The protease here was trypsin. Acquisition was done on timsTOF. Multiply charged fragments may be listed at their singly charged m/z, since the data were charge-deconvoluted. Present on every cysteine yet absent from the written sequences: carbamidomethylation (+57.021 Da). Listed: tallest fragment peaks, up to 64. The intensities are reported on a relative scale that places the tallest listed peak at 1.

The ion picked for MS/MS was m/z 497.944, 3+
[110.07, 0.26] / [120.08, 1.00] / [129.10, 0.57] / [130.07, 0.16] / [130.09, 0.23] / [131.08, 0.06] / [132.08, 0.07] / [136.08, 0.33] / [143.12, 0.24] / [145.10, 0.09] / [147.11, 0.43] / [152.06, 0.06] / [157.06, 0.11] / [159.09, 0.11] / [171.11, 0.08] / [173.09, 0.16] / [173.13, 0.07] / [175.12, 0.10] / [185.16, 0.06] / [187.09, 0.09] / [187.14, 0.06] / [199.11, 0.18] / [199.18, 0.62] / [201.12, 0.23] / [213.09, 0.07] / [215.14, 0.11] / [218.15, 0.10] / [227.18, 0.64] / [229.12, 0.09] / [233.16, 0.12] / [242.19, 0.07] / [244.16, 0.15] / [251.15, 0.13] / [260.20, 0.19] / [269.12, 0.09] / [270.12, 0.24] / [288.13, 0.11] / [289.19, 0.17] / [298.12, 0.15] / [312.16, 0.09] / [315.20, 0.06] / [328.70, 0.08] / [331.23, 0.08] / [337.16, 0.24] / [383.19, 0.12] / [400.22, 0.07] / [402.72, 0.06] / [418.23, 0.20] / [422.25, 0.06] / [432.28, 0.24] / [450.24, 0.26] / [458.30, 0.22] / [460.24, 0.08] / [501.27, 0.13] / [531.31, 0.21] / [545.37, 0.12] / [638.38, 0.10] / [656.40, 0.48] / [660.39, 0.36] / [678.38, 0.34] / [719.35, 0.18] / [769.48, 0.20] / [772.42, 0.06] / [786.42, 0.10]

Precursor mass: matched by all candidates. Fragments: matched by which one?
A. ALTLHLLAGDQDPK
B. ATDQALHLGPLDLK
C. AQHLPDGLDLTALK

C fits best. Matched fragment ions of the b and y series: 2 for A, 3 for B and 9 for C.

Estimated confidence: very high, 99%
Peaks accounted for:
| m/z | ion |
|---|---|
| 110.07 | H immonium |
| 129.10 | y1-H2O |
| 130.09 | y1-NH3 |
| 147.11 | y1 |
| 242.19 | y2-H2O |
| 260.20 | y2 |
| 331.23 | y3 |
| 337.16 | b3 |
| 383.19 | int. LPDG |
| 422.25 | a4 |
| 432.28 | y4 |
| 450.24 | b4 |
| 545.37 | y5 |
| 660.39 | y6 |
| 719.35 | b7 |